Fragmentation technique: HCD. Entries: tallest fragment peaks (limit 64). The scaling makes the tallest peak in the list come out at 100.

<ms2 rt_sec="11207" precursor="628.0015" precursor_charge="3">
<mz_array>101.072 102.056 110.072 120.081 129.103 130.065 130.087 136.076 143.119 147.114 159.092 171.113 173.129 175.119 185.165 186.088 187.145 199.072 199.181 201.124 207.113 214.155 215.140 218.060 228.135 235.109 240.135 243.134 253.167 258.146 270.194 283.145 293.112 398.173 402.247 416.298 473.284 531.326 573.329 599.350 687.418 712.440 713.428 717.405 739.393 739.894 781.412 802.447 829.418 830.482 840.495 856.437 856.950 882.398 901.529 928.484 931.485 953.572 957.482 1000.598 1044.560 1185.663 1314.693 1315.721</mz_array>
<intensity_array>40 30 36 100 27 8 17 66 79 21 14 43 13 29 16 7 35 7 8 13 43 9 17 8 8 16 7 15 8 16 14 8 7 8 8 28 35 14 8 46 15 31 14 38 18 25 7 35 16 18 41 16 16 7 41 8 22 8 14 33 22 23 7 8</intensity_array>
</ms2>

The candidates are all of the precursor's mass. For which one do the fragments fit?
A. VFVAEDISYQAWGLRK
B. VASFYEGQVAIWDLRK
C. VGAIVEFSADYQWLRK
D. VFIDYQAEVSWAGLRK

Candidate B.

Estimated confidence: firm
Peak labels: 101.072 is immonium Q, 102.056 is immonium E, 120.081 is immonium F, 129.103 is y1-H2O, 130.087 is y1-NH3, 136.076 is immonium Y, 143.119 is a2, 147.114 is y1, 159.092 is immonium W, 171.113 is b2, 186.088 is internal GQ, 207.113 is internal SF-CO, 228.135 is internal QV, 235.109 is internal SF, 240.135 is b3-H2O, 258.146 is b3, 270.194 is internal LR, 293.112 is internal YE, 398.173 is internal SFY, 416.298 is y3, 531.326 is y4, 717.405 is y5, 739.393 is y12^2, 739.894 is y12^2 isotope, 830.482 is y6, 856.437 is y14^2, 882.398 is b8, 901.529 is y7, 1000.598 is y8, 1185.663 is y10